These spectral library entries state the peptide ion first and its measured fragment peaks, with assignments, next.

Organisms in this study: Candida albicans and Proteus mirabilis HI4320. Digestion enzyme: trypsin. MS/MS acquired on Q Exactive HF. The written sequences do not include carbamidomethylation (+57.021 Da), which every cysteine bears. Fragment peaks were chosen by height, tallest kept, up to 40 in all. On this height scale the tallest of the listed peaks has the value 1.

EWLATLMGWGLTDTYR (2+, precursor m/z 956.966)
120.0810  0.387
132.0805  0.200
136.0756  0.216 "Y immonium"
157.0609  0.371
159.0918  0.617 "W immonium"
175.1191  0.612 "y1"
187.1445  0.165 "int(TL-CO)"
215.1382  0.231 "int(TL)"
238.4422  0.189
268.1653  0.417
270.1219  0.251
288.1339  0.918 "a2"
298.1185  0.566 "b2-H2O"
316.1287  0.985 "b2"
383.2109  0.180
411.2010  0.429 "b3-H2O"
411.5130  0.215
429.2135  0.254 "b3"
439.2319  1.000 "y3"
565.2734  0.334
583.2757  0.248
793.1129  0.237
825.4089  0.621 "y7"
1068.5143  0.941 "y9"
1069.5006  0.535
1199.5430  0.499 "y10"
1200.5447  0.532 "y10 iso1"
1312.6245  0.247 "y11"
Match probability: 99%

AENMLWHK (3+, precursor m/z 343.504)
120.0810  1.000
129.1024  0.201 "y1-H2O"
130.0865  0.155 "y1-NH3"
136.0756  0.099
147.1123  0.236 "y1"
155.0816  0.148
156.0772  0.080
159.0917  0.098 "W immonium"
170.0921  0.091
173.0917  0.351 "a2"
175.1190  0.159
191.1179  0.208
196.6412  0.049
201.0853  0.070 "b2"
215.0256  0.053
219.1131  0.081
224.1176  0.051
229.1183  0.065
246.1819  0.060
253.0925  0.119
266.1606  0.097 "y2-H2O"
267.1186  0.057
284.1712  0.193 "y2"
306.1573  0.082
307.1185  0.058
324.1449  0.159
366.1764  0.074
386.3871  0.050
400.1627  0.103
408.3482  0.054
469.2250  0.317
470.2503  0.081 "y3"
471.1961  0.079
474.2926  0.049
542.9759  0.058
582.2321  0.121
611.3484  0.055
616.2912  0.077
846.7040  0.056
877.9590  0.053
Match probability: 95%

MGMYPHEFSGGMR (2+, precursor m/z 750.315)
120.0815  0.152 "F immonium"
129.1024  0.217
130.0864  0.155
136.0633  0.063
136.0758  0.569 "Y immonium"
147.1125  0.153
158.0925  0.125 "y1-NH3"
161.0743  0.090 "a2"
166.0614  0.245
175.1193  0.305 "y1"
185.1295  0.070
189.0693  0.723 "b2"
207.1250  0.176 "int(PH-CO)"
232.0762  0.079
232.1107  0.076
235.1190  0.623 "int(PH)"
239.1152  0.105 "int(HE-CO)"
249.0968  0.064 "int(HE-H2O)"
251.1499  0.067
254.1501  0.062
260.1060  0.083
267.1114  0.255 "int(HE)"
275.0883  0.114
319.2002  0.059
320.1093  0.476 "b3"
363.1816  0.056 "y3"
364.1631  0.125 "int(PHE)"
372.1703  0.068
403.1760  0.079 "y4-NH3"
420.2062  0.067 "y4"
455.1793  0.062
460.7067  0.128 "y8 2+"
507.2374  0.172 "y5"
509.2339  0.122 "y9 2+"
654.3035  0.583 "y6"
765.3357  0.070 "y7-H2O"
783.3462  0.631 "y7"
920.4033  0.303 "y8"
1000.4310  0.130 "y9-NH3"
1017.4556  1.000 "y9"
Match probability: 99%

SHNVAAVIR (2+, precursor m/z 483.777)
122.0710  0.109
129.1021  0.272
130.0860  0.088
136.0754  0.064
147.1127  0.160
152.0816  0.151
157.1081  0.071 "y1-H2O"
158.0918  0.102 "y1-NH3"
166.0607  0.145
167.0937  0.160
173.0915  0.093
175.1187  0.478 "y1"
179.0926  0.153
186.1227  0.068 "int(NV-CO)"
195.0902  0.118
197.1027  0.202 "a2"
207.0873  0.167 "b2-H2O"
208.0714  0.289
209.1391  0.066
214.1192  0.120 "int(NV)"
225.0977  1.000 "b2"
235.1180  0.107
237.1323  0.090
242.1502  0.140 "int(VAA)"
252.1081  0.077 "int(HN)"
271.1746  0.171 "y2-NH3"
285.1564  0.132 "int(NVA)"
321.1297  0.083 "b3-H2O"
339.1382  0.181 "b3"
356.1901  0.192 "int(NVAA)"
372.2339  0.095
439.2403  0.083
455.2718  0.368
458.3075  0.119 "y4"
529.3442  0.317 "y5"
628.4149  0.275 "y6"
629.4099  0.111
722.3100  0.088
725.4273  0.104 "y7-NH3"
742.4569  0.731 "y7"
Match probability: 99%

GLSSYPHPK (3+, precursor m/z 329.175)
120.0810  0.049
129.0661  0.086
129.1024  0.130 "y1-H2O"
130.0864  0.072 "y1-NH3"
136.0757  1.000 "Y immonium"
138.0668  0.021
143.1180  0.752 "a2"
147.0761  0.118 "int(SS-CO)"
147.1129  0.116 "y1"
157.0590  0.025
162.1026  0.062
166.0614  0.137
171.1127  0.069 "b2"
174.9922  0.078
175.0714  0.048 "int(SS)"
178.0858  0.030
189.6888  0.021
196.1451  0.024
207.1240  0.146 "int(PH-CO)"
223.1073  0.190
226.1552  0.082 "y2-H2O"
235.1189  0.602 "int(PH)"
244.1655  0.487 "y2"
345.2054  0.044
363.2130  0.059 "y3-H2O"
380.1747  0.039
381.2256  0.078 "y3"
382.2240  0.024
398.1823  0.099 "int(YPH)"
417.2477  0.022
433.9502  0.023
478.2779  0.180 "y4"
728.3735  0.038 "y6"
Match probability: 99%

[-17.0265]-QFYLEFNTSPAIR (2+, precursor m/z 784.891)
120.0812  0.294 "F immonium"
129.1022  0.112
129.9487  0.092
136.0756  1.000 "Y immonium"
175.1189  0.200 "y1"
176.7187  0.103
177.0410  0.116
243.1335  0.136 "int(LE)"
249.1579  0.123
273.9396  0.098
307.8047  0.089
422.1728  0.344 "b3"
439.2634  0.108 "y4-NH3"
449.2691  0.101
456.2966  0.203 "y4"
568.1066  0.109
644.3739  0.114 "y6"
758.4171  0.189 "y7"
905.4814  0.350 "y8"
1193.3715  0.128
Match probability: 99%